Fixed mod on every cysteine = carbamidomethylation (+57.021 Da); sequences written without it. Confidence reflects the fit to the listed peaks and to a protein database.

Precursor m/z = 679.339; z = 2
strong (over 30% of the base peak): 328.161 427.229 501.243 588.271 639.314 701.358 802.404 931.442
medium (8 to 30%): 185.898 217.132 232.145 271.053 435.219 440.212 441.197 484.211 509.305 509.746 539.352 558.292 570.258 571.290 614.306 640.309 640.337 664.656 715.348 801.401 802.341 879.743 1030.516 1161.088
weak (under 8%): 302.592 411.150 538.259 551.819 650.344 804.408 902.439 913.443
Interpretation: (+43.01)-GVQVETISPGDGR - 85%
Chemical formula: C55H92N18O22 | Share of listed intensity explained: 66% | Cleavages seen: 6 of 12 | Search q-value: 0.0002
Peak annotations: 328.161 -> b3; 427.229 -> b4; 484.211 -> y5-NH3; 501.243 -> y5; 538.259 -> b5-H2O; 570.258 -> y6-H2O; 588.271 -> y6; 639.314 -> b6-H2O; 701.358 -> y7; 802.404 -> y8; 913.443 -> y9-H2O; 931.442 -> y9; 1030.516 -> y10

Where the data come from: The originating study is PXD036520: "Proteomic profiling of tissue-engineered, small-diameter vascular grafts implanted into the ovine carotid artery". The origin of the sample is Ovis aries. Digestion protease: trypsin. Acquisition instrument: timsTOF Pro.